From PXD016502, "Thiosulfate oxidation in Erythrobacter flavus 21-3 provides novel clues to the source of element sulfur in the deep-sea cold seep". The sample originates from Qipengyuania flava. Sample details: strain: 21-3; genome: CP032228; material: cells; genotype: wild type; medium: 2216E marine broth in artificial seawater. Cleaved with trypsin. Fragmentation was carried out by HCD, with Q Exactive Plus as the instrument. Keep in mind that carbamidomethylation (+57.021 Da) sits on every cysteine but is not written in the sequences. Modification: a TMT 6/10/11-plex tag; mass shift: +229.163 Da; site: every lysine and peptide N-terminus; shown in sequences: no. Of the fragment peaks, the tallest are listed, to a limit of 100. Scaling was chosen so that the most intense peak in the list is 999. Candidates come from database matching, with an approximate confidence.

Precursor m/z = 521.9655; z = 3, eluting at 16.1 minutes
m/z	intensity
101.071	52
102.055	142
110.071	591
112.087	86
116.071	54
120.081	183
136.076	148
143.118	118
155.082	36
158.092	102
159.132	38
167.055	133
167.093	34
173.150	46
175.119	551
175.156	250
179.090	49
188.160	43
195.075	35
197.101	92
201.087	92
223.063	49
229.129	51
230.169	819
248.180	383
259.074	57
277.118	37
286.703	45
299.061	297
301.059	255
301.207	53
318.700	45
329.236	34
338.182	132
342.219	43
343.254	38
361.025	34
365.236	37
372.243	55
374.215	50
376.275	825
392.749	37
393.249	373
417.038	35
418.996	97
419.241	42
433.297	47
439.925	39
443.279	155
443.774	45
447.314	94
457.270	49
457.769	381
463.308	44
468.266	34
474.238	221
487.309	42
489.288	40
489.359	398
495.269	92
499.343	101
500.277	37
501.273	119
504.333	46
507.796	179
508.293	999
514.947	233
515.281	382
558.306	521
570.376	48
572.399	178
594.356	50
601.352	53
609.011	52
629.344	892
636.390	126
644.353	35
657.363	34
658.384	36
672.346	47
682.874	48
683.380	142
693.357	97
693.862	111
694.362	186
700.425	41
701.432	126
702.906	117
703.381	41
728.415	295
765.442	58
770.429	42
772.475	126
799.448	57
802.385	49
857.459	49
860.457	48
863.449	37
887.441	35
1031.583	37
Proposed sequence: AAAN[Deamidated]AVAEM[Oxidation]LK - secure, 99%
Elemental formula: C62[13C]8H120N14[15N]2O21S | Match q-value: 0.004 | Observed mass: 1562.875 Da | Residues the ladder does not order: none
Ions assigned: b5 = 629.34, y1 = 376.28, tag ion = 230.17, b4 = 558.31, y2 = 489.36, b6 = 728.42, y3-CH4SO = 572.40, b3 = 443.28, imm(E) = 102.06, y5-CH4SO = 772.48, y3 = 636.39, y4 = 765.44, b7 = 799.45, b2 = 372.24, b1 = 301.21, a5 = 601.35, y4-H2O 2+ = 374.22, y3-CH4SO 2+ = 286.70, y3 2+ = 318.70